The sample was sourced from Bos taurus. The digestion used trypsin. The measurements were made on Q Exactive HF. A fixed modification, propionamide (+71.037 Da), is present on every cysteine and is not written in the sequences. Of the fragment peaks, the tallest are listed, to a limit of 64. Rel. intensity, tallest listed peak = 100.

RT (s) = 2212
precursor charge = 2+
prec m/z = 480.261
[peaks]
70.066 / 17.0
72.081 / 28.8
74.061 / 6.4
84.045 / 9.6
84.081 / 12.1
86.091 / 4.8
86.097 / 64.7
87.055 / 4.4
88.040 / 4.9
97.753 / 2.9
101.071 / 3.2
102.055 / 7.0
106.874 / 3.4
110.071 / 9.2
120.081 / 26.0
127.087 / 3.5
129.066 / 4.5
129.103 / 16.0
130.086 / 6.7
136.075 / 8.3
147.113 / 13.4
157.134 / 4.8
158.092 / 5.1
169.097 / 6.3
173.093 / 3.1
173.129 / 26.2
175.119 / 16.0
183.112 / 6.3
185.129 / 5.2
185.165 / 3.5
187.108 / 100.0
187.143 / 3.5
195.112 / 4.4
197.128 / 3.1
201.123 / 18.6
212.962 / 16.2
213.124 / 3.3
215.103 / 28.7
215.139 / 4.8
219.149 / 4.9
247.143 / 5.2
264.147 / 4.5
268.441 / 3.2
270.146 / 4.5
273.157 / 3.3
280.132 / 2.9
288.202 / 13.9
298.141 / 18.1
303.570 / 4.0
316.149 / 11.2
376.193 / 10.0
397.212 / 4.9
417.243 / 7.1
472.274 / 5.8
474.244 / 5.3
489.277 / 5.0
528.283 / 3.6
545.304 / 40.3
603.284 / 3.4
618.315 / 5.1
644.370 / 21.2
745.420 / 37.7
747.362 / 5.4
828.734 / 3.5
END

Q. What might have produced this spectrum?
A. DVTVQELR
P(correct): 99%
Could also be: none close

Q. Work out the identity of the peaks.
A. 175.12 [y1], 288.20 [y2], 417.24 [y3], 545.30 [y4], 273.16 [y4^2], 644.37 [y5], 745.42 [y6], 215.10 [b2], 316.15 [b3], 158.09 [y1-17], 528.28 [y4-17], 264.15 [y4-18^2], 298.14 [b3-18], 397.21 [b4-18], 88.04 [a1], 187.11 [a2], 173.13 [internal VT-28], 183.11 [internal VT-18], 201.12 [internal VT], 72.08 [immonium V], 74.06 [immonium T], 84.05 [immonium E-18], 86.10 [immonium L/I], 101.07 [immonium Q], 102.06 [immonium E]